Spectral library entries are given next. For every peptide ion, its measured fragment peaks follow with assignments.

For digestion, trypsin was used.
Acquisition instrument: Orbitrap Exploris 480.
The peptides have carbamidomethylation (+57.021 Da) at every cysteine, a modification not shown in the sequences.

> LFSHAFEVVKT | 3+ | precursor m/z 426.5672
102.055[43] (y1-H2O)
110.071[145] (Imm-H)
120.065[85] (y1)
120.081[346] (Imm-F)
129.102[1000]
197.103[34]
209.103[39]
225.098[133]
228.170[84]
230.149[41] (y2-H2O)
231.132[37] (y2-NH3)
233.164[132] (a2)
248.160[203] (y2)
296.134[79] (int(SHA))
347.227[30] (y3)
348.154[41] (int(AFE))
354.154[47] (int(FSH-H2O))
372.165[68] (int(FSH))
376.186[31] (int(FEV))
415.208[31]
443.202[90] (int(FSHA))
447.223[39] (int(AFEV))
456.751[25] (y8-H2O++)
465.755[33] (y8++)
485.209[26]
509.274[30] (y9++)
556.286[39] (b5)
572.245[75]
584.278[49]
590.271[34]
671.313[91]
683.353[34]
719.314[117]
770.377[43]
790.381[29]
793.439[43] (y7)
800.372[29]
818.381[124]
832.396[31] (b7)
917.451[46]
Match probability: 99%

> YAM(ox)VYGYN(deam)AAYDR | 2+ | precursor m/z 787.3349
110.071[194]
120.048[63]
120.081[203]
127.087[112]
129.102[299]
136.076[404] (Imm-Y)
138.055[63]
143.082[86] (int(AA))
143.118[89]
147.113[54]
155.082[84]
171.076[228]
175.119[333] (y1)
183.150[65]
207.112[141] (a2)
219.081[138] (int(AM(ox)))
219.116[268] (int(M(ox)V-CO))
226.119[70]
226.265[79]
235.108[164] (b2)
247.109[127] (int(M(ox)V))
318.146[187] (b3-CH4SO)
382.143[551] (b3)
398.174[52]
410.173[69] (int(M(ox)VY))
436.184[52] (y3-NH3)
453.212[138] (y3)
481.216[96] (b4)
509.237[53]
524.251[68] (y4)
594.293[56]
595.283[400] (y5)
710.308[164] (y6)
755.341[50]
755.840[56]
873.375[135] (y7)
930.395[818] (y8)
1093.458[1000] (y9)
1192.526[425] (y10)
1275.558[67] (y11-CH4SO)
Match probability: 99%